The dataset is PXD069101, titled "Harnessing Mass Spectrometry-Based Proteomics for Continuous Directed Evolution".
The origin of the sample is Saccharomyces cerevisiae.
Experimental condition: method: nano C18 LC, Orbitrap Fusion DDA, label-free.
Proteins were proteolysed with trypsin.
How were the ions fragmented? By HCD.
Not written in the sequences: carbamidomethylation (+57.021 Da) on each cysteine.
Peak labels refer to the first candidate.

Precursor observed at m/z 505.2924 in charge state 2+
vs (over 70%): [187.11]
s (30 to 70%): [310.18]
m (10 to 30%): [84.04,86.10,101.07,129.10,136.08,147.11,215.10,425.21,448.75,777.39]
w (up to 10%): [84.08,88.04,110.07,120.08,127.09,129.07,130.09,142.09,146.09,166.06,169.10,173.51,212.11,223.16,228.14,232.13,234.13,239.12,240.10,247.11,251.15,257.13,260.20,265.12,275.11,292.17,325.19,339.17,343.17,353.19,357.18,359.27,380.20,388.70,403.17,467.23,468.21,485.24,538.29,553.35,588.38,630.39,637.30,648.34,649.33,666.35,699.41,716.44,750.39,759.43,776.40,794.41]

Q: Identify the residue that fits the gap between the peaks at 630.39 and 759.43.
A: Delta = 129.04; match: glutamate (E) (residue mass 129.04).

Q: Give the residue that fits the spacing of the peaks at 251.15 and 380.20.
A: They sit 129.05 apart, and that matches glutamate (E) (residue mass 129.04).

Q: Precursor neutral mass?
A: The calculation (m/z − 1.00728) × 2 returns 1008.570 Da.

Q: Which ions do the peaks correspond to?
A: y1 +K (147.11); y2 +I (260.20); y6 (630.39); y7 +E (759.43); y8++ +H (448.75); b2 +IH (251.15); b3 +E (380.20); b7 (750.39); y1-H2O (129.10); y1-NH3 (130.09); a2 (223.16); imm. E-H2O (84.04); imm. K-NH3 (84.08); imm. L/I (86.10); imm. H (110.07)

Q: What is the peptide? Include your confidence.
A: IHEGLAEIK (confident, 99%)

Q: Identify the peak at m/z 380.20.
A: It is b3 at m/z 380.20: the first 3 residues (IHE), charge 1+.